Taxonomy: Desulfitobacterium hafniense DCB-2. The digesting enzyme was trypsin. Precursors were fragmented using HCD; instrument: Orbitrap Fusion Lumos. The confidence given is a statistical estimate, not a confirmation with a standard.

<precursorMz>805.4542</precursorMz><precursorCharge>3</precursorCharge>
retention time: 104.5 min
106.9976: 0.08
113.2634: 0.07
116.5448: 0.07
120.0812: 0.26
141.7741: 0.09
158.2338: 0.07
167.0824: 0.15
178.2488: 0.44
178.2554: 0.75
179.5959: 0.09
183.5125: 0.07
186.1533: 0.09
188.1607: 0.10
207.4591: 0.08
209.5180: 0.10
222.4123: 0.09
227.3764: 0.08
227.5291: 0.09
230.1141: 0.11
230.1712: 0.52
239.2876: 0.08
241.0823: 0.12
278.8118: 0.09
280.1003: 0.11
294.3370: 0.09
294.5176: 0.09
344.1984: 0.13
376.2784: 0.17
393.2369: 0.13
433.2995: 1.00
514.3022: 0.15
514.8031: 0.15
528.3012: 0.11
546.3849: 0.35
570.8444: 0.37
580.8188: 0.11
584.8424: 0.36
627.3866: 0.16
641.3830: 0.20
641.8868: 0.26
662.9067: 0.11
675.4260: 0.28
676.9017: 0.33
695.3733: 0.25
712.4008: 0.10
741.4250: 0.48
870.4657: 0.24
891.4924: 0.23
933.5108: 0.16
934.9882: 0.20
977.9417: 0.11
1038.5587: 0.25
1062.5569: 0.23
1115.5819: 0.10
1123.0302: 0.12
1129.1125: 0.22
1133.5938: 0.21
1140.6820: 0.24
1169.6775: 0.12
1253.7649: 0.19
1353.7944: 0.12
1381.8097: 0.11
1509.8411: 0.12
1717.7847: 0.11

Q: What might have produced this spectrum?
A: [+229.1629]-YYRPVFLIAEEEEIGK[+229.1629] (0.99)

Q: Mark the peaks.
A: imm(F) = 120.0812, tag ion = 230.1712, internal PVF = 344.1984, y1 = 376.2784, b1 = 393.2369, y2 = 433.2995, b6 2+ = 528.3012, y3 = 546.3849, b7 2+ = 584.8424, b8 2+ = 641.3830, b8 2+ iso1 = 641.8868, y4 = 675.4260, b9 2+ = 676.9017, b3-NH3 = 695.3733, b3 = 712.4008, b10 2+ = 741.4250, b12 2+ = 870.4657, b5-NH3 = 891.4924, y6 = 933.5108, b13 2+ = 934.9882, b6-NH3 = 1038.5587, y7 = 1062.5569, y8-H2O = 1115.5819, y8 = 1133.5938